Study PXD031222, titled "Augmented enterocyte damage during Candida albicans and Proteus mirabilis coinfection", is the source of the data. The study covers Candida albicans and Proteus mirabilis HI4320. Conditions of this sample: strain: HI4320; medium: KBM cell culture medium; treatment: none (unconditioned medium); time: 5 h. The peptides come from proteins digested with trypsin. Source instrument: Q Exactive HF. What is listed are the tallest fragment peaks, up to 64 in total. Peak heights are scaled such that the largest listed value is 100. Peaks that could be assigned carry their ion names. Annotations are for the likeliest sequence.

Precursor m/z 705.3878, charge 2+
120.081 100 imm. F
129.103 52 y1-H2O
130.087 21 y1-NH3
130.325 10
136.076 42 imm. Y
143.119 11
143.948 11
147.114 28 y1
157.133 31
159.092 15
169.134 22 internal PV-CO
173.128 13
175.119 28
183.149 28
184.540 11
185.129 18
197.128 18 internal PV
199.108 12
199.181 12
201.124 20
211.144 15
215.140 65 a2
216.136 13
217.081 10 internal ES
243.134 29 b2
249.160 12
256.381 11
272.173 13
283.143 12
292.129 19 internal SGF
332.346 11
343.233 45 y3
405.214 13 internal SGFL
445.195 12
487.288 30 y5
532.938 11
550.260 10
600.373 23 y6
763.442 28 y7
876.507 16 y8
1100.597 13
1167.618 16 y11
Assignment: LESGFLYLGSPVK (0.99)
Modified residues: none
Elemental formula: C67H104N14O19
Intensity explained: 62%
Bonds covered: 7 of 12
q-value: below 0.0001
Protein match: Transferase (PMI3294, B4F1M3)
Protein positions: 137-149
Species: Proteus mirabilis
Order not fixed by the main ion series: L1-E2, S3-F5, G9-S10, P11-V12